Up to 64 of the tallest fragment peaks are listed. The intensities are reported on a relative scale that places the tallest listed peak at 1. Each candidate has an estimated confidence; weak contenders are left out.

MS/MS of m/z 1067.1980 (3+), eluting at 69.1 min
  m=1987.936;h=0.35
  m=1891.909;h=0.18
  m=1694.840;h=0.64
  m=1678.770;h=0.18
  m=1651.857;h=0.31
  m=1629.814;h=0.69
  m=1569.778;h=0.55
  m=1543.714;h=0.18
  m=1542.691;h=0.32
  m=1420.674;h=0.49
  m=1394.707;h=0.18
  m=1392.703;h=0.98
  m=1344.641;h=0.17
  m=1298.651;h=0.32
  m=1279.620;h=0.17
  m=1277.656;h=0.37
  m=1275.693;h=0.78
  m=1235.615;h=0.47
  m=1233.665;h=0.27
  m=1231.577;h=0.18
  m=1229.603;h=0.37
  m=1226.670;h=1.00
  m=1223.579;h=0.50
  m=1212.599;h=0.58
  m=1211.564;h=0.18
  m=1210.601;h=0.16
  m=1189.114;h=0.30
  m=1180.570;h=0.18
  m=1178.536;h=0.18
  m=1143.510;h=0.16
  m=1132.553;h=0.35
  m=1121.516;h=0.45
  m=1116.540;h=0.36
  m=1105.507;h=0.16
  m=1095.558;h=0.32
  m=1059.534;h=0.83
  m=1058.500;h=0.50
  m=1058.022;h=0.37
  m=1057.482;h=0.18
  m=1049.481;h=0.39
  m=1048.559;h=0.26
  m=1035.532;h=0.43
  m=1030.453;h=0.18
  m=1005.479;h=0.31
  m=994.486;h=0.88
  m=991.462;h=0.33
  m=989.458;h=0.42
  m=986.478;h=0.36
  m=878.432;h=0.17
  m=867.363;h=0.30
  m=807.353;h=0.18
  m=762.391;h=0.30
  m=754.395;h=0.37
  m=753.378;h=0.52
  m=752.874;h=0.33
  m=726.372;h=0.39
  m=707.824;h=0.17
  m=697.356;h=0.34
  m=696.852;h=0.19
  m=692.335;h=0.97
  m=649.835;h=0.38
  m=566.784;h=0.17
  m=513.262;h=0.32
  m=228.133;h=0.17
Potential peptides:
- LAGAEALQSGWQPAAANGNPEAAEQLEQLHK 0.60
Measured neutral mass: 3198.572 Da
Peak assignments:
  m=1987.936;h=0.35 y19
  m=1891.909;h=0.18 unknown
  m=1694.840;h=0.64 unknown
  m=1678.770;h=0.18 unknown
  m=1651.857;h=0.31 unknown
  m=1629.814;h=0.69 unknown
  m=1569.778;h=0.55 unknown
  m=1543.714;h=0.18 y30^2
  m=1542.691;h=0.32 unknown
  m=1420.674;h=0.49 unknown
  m=1394.707;h=0.18 unknown
  m=1392.703;h=0.98 y12
  m=1344.641;h=0.17 unknown
  m=1298.651;h=0.32 unknown
  m=1279.620;h=0.17 unknown
  m=1277.656;h=0.37 y11-H2O
  m=1275.693;h=0.78 unknown
  m=1235.615;h=0.47 unknown
  m=1233.665;h=0.27 unknown
  m=1231.577;h=0.18 unknown
  m=1229.603;h=0.37 unknown
  m=1226.670;h=1.00 unknown
  m=1223.579;h=0.50 y23^2
  m=1212.599;h=0.58 b12
  m=1211.564;h=0.18 unknown
  m=1210.601;h=0.16 unknown
  m=1189.114;h=0.30 unknown
  m=1180.570;h=0.18 unknown
  m=1178.536;h=0.18 unknown
  m=1143.510;h=0.16 unknown
  m=1132.553;h=0.35 unknown
  m=1121.516;h=0.45 unknown
  m=1116.540;h=0.36 unknown
  m=1105.507;h=0.16 unknown
  m=1095.558;h=0.32 y9
  m=1059.534;h=0.83 unknown
  m=1058.500;h=0.50 y20^2
  m=1058.022;h=0.37 unknown
  m=1057.482;h=0.18 unknown
  m=1049.481;h=0.39 unknown
  m=1048.559;h=0.26 unknown
  m=1035.532;h=0.43 unknown
  m=1030.453;h=0.18 unknown
  m=1005.479;h=0.31 unknown
  m=994.486;h=0.88 y19^2
  m=991.462;h=0.33 unknown
  m=989.458;h=0.42 unknown
  m=986.478;h=0.36 unknown
  m=878.432;h=0.17 unknown
  m=867.363;h=0.30 unknown
  m=807.353;h=0.18 unknown
  m=762.391;h=0.30 unknown
  m=754.395;h=0.37 b8
  m=753.378;h=0.52 unknown
  m=752.874;h=0.33 unknown
  m=726.372;h=0.39 unknown
  m=707.824;h=0.17 unknown
  m=697.356;h=0.34 unknown
  m=696.852;h=0.19 y12^2
  m=692.335;h=0.97 unknown
  m=649.835;h=0.38 unknown
  m=566.784;h=0.17 unknown
  m=513.262;h=0.32 b6
  m=228.133;h=0.17 unknown

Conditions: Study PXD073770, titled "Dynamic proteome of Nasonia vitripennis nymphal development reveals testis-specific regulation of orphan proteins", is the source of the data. Taxon: Nasonia vitripennis. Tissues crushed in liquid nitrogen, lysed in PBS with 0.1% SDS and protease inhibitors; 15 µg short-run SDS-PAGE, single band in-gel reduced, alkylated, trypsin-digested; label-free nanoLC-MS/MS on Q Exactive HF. The proteins underwent trypsin digestion. Instrument used: Q Exactive HF.